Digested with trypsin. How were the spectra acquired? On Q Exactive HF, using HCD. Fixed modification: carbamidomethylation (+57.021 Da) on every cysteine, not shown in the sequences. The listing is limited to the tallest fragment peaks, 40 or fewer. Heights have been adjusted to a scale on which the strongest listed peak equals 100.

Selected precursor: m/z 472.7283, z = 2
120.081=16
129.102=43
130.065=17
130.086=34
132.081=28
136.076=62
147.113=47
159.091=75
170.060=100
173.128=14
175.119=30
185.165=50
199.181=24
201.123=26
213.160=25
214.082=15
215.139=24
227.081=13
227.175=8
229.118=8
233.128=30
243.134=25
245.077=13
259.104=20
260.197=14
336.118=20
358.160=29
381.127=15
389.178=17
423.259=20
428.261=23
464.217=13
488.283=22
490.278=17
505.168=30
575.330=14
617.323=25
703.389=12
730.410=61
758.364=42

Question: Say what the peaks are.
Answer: [(147.113, "y1"), (260.197, "y2"), (423.259, "y3"), (758.364, "y6"), (129.102, "y1-H2O"), (130.086, "y1-NH3"), (464.217, "precursor-NH3²⁺"), (336.118, "internal-GYD"), (136.076, "imm(Y)"), (159.091, "imm(W)")]

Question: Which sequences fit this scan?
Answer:
1. WGYDYLK	0.98

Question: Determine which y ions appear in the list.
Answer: y1, y2, y3 and y6.

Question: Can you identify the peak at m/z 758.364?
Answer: m/z 758.364 is labelled y6, which refers to the last 6 residues (GYDYLK), charge 1+.